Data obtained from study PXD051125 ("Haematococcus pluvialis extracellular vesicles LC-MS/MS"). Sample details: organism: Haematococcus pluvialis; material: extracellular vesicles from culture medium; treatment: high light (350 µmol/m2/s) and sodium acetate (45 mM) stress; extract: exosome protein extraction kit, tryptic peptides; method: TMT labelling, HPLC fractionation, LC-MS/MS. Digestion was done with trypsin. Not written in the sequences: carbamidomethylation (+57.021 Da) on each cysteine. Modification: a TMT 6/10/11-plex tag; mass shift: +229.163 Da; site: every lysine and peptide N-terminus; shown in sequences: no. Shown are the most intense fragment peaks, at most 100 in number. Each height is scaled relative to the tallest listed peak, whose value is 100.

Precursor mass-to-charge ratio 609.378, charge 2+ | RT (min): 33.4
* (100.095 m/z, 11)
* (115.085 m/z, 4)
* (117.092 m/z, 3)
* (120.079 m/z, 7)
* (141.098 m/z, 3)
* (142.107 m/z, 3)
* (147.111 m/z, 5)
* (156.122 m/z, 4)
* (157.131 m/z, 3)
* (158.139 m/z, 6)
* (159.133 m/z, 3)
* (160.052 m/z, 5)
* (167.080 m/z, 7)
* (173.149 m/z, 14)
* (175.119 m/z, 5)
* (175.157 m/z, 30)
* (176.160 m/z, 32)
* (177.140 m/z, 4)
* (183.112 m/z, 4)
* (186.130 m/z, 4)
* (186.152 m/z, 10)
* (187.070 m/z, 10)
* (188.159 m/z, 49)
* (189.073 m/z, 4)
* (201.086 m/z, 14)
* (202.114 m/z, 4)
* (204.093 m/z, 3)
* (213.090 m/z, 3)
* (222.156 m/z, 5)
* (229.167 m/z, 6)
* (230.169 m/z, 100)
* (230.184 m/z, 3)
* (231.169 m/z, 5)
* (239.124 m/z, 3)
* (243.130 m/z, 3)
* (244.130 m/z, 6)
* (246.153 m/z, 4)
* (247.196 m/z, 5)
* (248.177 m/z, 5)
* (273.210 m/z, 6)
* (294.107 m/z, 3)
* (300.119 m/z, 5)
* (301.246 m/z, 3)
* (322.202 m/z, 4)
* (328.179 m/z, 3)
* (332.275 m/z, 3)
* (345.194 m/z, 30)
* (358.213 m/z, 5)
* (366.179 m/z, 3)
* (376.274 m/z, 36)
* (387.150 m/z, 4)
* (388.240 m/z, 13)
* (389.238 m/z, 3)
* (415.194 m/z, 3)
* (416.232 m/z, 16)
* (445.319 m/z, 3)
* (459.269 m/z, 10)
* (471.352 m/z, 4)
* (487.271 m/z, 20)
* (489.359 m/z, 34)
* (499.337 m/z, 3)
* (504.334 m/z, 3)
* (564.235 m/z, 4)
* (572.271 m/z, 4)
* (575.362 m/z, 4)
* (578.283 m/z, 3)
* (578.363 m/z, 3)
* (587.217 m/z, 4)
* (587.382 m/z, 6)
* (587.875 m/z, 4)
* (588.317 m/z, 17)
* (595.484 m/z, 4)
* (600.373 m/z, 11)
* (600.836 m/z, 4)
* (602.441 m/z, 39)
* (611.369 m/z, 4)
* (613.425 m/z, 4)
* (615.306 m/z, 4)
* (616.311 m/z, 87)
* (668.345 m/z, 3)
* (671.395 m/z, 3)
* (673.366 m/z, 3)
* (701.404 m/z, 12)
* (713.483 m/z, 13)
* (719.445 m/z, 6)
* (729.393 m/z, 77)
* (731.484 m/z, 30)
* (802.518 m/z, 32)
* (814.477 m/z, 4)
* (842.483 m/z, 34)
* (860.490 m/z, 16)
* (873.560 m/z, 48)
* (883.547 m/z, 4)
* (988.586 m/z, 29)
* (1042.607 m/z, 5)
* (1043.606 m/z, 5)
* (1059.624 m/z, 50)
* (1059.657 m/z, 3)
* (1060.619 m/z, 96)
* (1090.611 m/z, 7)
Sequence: DAAEILK
Confidence: 35%
Other possibilities: DAAELLK (30%); DAAELIK (30%)
What each peak is (best match): y1 376.274, y2 489.359, y3 602.441, y4 731.484, y5 802.518, y6 873.560, b1 345.194, b2 416.232, b3 487.271, b4 616.311, b5 729.393, b6 842.483, a2 388.240, a3 459.269, a4 588.317, a5 701.404, precursor-H2O++ 600.373, int AE 201.086, cleaved tag 230.169